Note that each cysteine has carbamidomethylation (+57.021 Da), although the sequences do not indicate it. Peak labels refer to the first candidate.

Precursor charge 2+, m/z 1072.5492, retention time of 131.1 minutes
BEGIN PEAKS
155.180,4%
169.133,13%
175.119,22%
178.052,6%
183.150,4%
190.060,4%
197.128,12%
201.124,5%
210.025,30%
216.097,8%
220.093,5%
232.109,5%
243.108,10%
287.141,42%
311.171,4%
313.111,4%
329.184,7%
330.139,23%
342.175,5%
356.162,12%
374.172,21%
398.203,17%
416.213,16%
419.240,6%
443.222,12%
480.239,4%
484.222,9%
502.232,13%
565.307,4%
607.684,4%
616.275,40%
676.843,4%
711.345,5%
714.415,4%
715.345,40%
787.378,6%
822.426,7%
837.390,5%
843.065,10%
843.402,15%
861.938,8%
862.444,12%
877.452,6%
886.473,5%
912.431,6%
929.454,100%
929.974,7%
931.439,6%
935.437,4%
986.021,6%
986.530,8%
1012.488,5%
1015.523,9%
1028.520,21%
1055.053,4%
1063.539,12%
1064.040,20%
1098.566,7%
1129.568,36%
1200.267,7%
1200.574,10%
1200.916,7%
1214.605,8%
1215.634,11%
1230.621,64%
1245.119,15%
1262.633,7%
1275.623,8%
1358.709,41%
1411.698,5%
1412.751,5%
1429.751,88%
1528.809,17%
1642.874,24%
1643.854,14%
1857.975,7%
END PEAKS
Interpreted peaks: y_1 175.12 | y_3 419.24 | y_7 929.45 | y_8 1028.52 | y_9 1129.57 | y_10 1230.62 | y_11 1358.71 | y_12 1429.75 | y_13 1528.81 | y_14 1642.87 | y_17(2+) 986.02 | b_2 287.14 | b_3 374.17 | b_4 502.23 | b_5 616.28 | b_6 715.35 | b_9 1015.52 | b_11 1215.63 | y_7-NH3 912.43 | y_15-NH3(2+) 877.45 | b_3-H2O 356.16 | b_4-H2O 484.22 | b_10-H2O 1098.57 | precursor-H2O(2+) 1063.54 | precursor-NH3(2+) 1064.04 | int. VP-CO 169.13 | int. VP 197.13 | int. LS 201.12 | int. SQ 216.10 | int. QN 243.11 | int. LSQ-H2O 311.17 | int. LSQ 329.18 | int. SQN 330.14 | int. QNV 342.18 | int. LSQN 443.22 | y_17(2+) 13C 986.53
Best match: (+42.01)-MLSQNVAKTTVPSYYMIR
P(correct): 0.99
Next best: none close
Modifications: acetylation on the N-terminus; Precursor mass error: +1.5 ppm; Backbone bonds with an ion: 13 of 17; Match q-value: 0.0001; Neutral mass: 2143.084 Da

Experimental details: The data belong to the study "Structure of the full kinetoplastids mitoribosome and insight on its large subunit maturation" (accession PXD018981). The study's record names Leishmania tarentolae and Trypanosoma cruzi cruzi. The digestion used trypsin. Data acquired on Q Exactive.